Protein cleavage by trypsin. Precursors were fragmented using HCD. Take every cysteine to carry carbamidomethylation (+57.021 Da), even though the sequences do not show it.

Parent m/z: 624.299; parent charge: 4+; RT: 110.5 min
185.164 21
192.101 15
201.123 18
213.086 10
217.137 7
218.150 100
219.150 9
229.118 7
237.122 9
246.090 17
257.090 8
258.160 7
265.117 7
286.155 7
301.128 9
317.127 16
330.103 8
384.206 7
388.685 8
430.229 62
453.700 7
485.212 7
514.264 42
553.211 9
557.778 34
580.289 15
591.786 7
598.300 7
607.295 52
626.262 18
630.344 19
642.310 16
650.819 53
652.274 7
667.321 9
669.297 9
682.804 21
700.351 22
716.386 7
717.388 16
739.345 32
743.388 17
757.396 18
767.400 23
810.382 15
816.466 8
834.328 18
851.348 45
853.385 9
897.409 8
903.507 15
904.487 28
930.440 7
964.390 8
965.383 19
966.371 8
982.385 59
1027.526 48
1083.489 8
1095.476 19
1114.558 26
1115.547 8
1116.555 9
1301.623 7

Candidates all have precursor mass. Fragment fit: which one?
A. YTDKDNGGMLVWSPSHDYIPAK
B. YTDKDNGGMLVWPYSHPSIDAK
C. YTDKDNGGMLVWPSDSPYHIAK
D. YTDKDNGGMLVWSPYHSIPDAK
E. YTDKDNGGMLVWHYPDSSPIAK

D
Matching the b and y ions to the spectrum gives 12 for A, 14 for B, 11 for C, 16 for D and 12 for E.

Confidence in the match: very high, 99%
Fragment assignments:
y2 218.150
y4 430.229
b9 982.385
y11++ 650.819
y9 1027.526
b8 851.348
y9++ 514.264
y10++ 557.778
y10 1114.558
y7 767.400
y12++ 700.351
b10 1095.476
y6 630.344
b8-NH3 834.328
y2-NH3 201.123
int. GGM 246.090
y11-NH3++ 642.310
int. PD 213.086
a2 237.122
int. YH 301.128
y2 isotope 219.150
b9-H2O 964.390
y20++ 1115.547
int. VW 286.155
int. PYHSI 598.300
b2 265.117
y7++ 384.206
int. SPYH 485.212
int. VW-CO 258.160